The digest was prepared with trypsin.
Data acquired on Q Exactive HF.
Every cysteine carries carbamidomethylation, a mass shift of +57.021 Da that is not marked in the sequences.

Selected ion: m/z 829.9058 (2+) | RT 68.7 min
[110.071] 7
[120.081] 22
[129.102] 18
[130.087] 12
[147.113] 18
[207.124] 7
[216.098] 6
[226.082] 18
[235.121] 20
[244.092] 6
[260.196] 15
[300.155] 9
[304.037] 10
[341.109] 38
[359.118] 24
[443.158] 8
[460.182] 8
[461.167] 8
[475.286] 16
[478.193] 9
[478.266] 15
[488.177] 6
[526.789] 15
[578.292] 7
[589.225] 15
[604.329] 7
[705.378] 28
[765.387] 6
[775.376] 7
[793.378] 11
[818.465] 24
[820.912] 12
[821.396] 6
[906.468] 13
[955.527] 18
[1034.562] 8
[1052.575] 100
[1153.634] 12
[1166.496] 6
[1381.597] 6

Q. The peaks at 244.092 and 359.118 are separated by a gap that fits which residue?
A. Difference 115.026, in line with aspartate (D) (residue mass 115.027).

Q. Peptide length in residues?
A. Residue count: 14.

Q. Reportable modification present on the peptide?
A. Negative.

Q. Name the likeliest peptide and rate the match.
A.
1. ENDFTPHLTESQLK | firm, 99%

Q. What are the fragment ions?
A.
mz,ion
147.113,y1
260.196,y2
475.286,y4
604.329,y5
705.378,y6
818.465,y7
955.527,y8
478.266,y8++
1052.575,y9
526.789,y9++
1153.634,y10
765.387,y13++
244.092,b2
359.118,b3
129.102,y1-H2O
130.087,y1-NH3
1034.562,y9-H2O
226.082,b2-H2O
341.109,b3-H2O
488.177,b4-H2O
589.225,b5-H2O
1166.496,b10-H2O
1381.597,b12-H2O
216.098,a2
820.912,precursor-H2O++
821.396,precursor-NH3++
207.124,int. PH-CO
235.121,int. PH
478.193,int. NDFT
578.292,int. PHLTE
110.071,Imm-H
120.081,Imm-F

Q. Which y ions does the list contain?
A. y1, y2, y4, y5, y6, y7, y8, y9, y10 and y13.

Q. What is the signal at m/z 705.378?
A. The peak at m/z 705.378 is the ion y6, which here means the last 6 residues (TESQLK), charge 1+.